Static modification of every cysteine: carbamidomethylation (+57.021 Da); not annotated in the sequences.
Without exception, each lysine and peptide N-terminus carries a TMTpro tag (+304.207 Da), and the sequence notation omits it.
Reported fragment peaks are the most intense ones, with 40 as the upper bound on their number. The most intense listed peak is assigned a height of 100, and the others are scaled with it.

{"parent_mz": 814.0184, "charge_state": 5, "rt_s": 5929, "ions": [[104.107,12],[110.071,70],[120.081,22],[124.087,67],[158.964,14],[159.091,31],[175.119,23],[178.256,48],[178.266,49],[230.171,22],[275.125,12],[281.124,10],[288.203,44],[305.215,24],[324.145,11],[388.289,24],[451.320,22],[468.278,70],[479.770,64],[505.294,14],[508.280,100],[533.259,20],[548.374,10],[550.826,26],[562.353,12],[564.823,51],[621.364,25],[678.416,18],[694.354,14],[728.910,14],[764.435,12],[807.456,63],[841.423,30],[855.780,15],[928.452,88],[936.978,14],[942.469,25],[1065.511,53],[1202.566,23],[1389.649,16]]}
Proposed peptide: YPIEHGIITNWDDMEKIWHHTFYNELR (prob. 0.90)
Modified residues: only the fixed ones
Molecular formula: C176[13C]14H275N43[15N]4O50S
Calculated monoisotopic mass: 4065.0493 Da
Backbone bonds with an ion: 8 of 26
Precursor neutral mass: 4065.056 Da
Annotation:
110.071 imm H
120.081 imm F
159.091 imm W
175.119 y1
288.203 y2
305.215 cleaved tag
468.278 b1
678.416 b3
694.354 y5
807.456 b4
841.423 y6
942.469 y7

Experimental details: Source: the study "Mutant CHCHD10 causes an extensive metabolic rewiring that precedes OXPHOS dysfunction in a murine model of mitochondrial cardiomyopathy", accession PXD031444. In terms of species, the sample is from Mus musculus. Sample conditions: material: heart. Peptides were generated by digestion with trypsin. MS/MS on Orbitrap Fusion Lumos, fragmentation by HCD.